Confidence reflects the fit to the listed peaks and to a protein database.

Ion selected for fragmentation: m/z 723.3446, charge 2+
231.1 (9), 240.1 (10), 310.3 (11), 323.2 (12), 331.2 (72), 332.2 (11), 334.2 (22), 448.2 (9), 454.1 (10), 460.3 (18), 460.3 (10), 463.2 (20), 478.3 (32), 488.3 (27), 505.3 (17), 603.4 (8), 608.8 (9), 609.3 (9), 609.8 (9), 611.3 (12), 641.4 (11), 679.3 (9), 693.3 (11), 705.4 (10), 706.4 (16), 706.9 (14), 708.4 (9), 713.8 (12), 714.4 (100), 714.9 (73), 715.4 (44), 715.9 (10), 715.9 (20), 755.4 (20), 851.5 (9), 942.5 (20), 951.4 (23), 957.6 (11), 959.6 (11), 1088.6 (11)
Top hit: QTQFWNYFPSK
Probability correct: 99%
Precursor mass error: -2.0 ppm
Intensity explained: 44%
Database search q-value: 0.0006
From protein: Ribonuclease T2-like (RNY1, Q02933)
Protein positions: 56-66
Taxon: Saccharomyces cerevisiae
Precursor neutral mass: 1444.675 Da
Order not shown by the fragments: Q1-T2, P9-K11
Peak assignments: 714.4: prec-H2O++; 331.2: y3+; 478.3: y4+; 488.3: b4-NH3+; 951.4: b7-NH3+; 755.4: y6+; 460.3: y4-H2O+; 505.3: b4+; 641.4: y5+; 1088.6: y8+; 608.8: y9++

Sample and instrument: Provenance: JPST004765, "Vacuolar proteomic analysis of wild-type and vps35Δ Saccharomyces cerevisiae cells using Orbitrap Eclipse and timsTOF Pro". Sample: Saccharomyces cerevisiae. Recorded for this sample: strain: BY4741; material: isolated vacuoles; genotype: wild type; time: stationary phase. The proteins underwent trypsin digestion. Fragment m/z values are accurate only to about 0.5.